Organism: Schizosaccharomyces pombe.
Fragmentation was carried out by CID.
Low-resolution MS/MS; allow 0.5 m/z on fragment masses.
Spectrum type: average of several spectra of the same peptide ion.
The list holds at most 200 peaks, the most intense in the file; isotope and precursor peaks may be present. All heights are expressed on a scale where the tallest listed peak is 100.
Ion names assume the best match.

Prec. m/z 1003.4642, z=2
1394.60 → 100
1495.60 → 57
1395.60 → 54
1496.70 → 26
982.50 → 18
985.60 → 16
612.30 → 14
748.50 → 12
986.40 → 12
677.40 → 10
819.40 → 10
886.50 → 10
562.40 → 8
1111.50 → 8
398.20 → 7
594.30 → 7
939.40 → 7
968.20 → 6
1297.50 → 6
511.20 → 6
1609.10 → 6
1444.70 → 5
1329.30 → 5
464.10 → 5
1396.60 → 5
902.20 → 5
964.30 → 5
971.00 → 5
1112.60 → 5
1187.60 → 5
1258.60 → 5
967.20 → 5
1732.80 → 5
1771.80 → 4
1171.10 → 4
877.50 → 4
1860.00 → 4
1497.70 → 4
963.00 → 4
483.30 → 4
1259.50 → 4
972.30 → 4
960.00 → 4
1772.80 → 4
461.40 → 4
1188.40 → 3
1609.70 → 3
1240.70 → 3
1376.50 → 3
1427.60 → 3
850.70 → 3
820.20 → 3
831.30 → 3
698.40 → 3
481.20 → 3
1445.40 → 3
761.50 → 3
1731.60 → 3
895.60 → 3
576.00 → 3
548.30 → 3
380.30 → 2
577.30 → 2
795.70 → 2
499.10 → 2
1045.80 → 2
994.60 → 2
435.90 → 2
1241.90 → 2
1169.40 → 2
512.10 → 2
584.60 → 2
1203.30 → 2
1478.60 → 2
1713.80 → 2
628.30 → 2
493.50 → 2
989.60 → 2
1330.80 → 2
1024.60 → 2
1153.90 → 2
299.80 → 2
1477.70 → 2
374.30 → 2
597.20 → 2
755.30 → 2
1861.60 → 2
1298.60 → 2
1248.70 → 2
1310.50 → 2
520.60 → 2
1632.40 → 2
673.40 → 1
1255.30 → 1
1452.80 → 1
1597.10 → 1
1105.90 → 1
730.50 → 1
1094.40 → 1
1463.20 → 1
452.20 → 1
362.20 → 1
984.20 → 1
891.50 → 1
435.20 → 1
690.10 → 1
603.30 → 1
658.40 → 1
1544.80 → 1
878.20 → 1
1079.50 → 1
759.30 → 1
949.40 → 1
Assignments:
461.40 y4+
562.40 y5+ +T
677.40 y6+ +D
819.40 y8+ +AA
982.50 y9+ +Y
1111.50 y10+ +E
1297.50 y11+ +W
1394.60 y12+ +P
1495.60 y13+ +T
1771.80 y15+ +YI
886.50 y15++
960.00 y16++ +M[Oxidation]
398.20 b3+ +SM[Oxidation]Y
511.20 b4+ +I
612.30 b5+ +T
895.60 b7+ +PW
1187.60 b9+ +EY
1258.60 b10+ +A
1444.70 b12+ +AD
1731.60 b15+ +TSV
1860.00 b16+ +Q
1478.60 y13-NH3+
380.30 b3-H2O+
594.30 b5-H2O+
1169.40 b9-H2O+
1713.80 b15-H2O+
483.30 a4+
748.50 y7+ or y13++
994.60 precursor-H2O++
512.10 b4+ isotope
1112.60 y10+ isotope
1188.40 b9+ isotope
1259.50 b10+ isotope
1298.60 y11+ isotope
1395.60 y12+ isotope
1496.70 y13+ isotope
1772.80 y15+ isotope
Best match: SM[Oxidation]YITPWEYAADTSVQK, firm
Formula: C90H132N20O30S
Bonds covered: 15 of 16